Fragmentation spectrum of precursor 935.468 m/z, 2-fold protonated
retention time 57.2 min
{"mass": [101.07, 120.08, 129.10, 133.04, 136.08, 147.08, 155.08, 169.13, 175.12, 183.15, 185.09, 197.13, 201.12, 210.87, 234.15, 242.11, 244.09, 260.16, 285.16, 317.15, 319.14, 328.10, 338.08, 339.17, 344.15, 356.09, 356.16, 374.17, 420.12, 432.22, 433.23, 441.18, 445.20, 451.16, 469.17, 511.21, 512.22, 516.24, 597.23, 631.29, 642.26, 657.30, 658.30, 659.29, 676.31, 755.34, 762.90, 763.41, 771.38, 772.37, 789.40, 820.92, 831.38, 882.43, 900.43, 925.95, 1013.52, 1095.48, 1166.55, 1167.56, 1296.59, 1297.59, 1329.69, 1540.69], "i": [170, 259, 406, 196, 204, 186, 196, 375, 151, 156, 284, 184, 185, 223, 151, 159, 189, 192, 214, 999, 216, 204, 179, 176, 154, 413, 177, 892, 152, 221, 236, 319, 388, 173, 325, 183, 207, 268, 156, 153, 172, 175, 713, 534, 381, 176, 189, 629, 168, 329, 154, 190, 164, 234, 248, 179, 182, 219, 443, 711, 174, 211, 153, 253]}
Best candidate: EATGQATQLIAAAQAAGPSN
ID confidence: good
PTMs: none; Elemental formula: C77H128N24O30; Calculated monoisotopic mass: 1868.9228 Da; Matched intensity: 25%; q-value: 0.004; From protein: Talin-2-like (LOC116304195, A0A6P8IU60); Location: 945-964; Observed mass: 1868.921 Da; Termini: one end was not made by the enzyme; Order not fixed by the main ion series: E1-T7, Q8-L9, A11-Q14, P18-N20
Matched peaks:
101.07  immonium Q
242.11  internal-GPS
317.15  y3
356.16  y4-H2O
374.17  y4
445.20  y5
516.24  y6
659.29  b7
882.43  b9-H2O
900.43  b9
1013.52  b10

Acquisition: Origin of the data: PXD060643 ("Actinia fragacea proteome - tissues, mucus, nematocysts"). Sample species: Actinia fragacea. The enzyme used for digestion was trypsin. The spectra come from Q Exactive HF, and fragmentation was by HCD.